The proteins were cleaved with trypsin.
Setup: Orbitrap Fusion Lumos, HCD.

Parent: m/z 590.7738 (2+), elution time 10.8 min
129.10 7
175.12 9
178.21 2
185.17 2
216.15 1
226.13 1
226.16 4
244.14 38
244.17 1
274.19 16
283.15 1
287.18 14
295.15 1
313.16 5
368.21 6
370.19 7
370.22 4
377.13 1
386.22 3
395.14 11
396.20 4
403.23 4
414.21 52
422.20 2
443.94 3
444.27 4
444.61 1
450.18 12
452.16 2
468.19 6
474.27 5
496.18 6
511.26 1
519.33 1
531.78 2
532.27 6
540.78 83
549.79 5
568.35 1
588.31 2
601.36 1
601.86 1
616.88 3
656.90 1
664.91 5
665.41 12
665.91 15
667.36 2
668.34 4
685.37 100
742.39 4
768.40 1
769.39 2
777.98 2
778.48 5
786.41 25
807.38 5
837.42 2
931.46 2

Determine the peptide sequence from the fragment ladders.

The precursor ion at m/z 590.7738 carries charge 2+, so its neutral mass is 1179.533 Da.

y fragments, read from the C-terminus, starting with one water and one proton (19.018):
y1 175.12: +156.10 = R
y2 274.19: +99.07 = V
y3 403.23: +129.04 = E
y4 474.27: +71.04 = A
y5 588.31: +114.04 = N
y6 685.37: +97.06 = P
y7 786.41: +101.04 = T
The last y ion falls 394.13 short of MH+, which corresponds to a gap, not read here

Take a proton (1.007) as the start and read the b series from the N-terminus:
b2 244.14: +243.13 = a gap that may be D + K, or R + S (this step gives no order)
b3 395.14: +151.00 = C(+47.98)
b4 496.18: +101.04 = T

Combined: <gap 243.13>C(triox)TPNAEVR. These steps give only the mass of each gap.

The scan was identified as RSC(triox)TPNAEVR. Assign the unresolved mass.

RS weighs 243.133, for the gap of 243.13.
Calculated mass 1179.530 Da; observed 1179.533 Da.

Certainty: fairly confident
Assigned peaks: y(1) 175.12 | a(2) 216.15 | b(2)-H2O 226.13 | b(2) 244.14 | y(2) 274.19 | b(3)-H2O 377.13 | b(3) 395.14 | y(3) 403.23 | a(4) 468.19 | y(4) 474.27 | b(4) 496.18 | internal PNAEV 511.26 | y(5) 588.31 | y(6)-H2O 667.36 | y(6)-NH3 668.34 | y(6) 685.37 | y(7)-H2O 768.40 | y(7)-NH3 769.39 | y(7) 786.41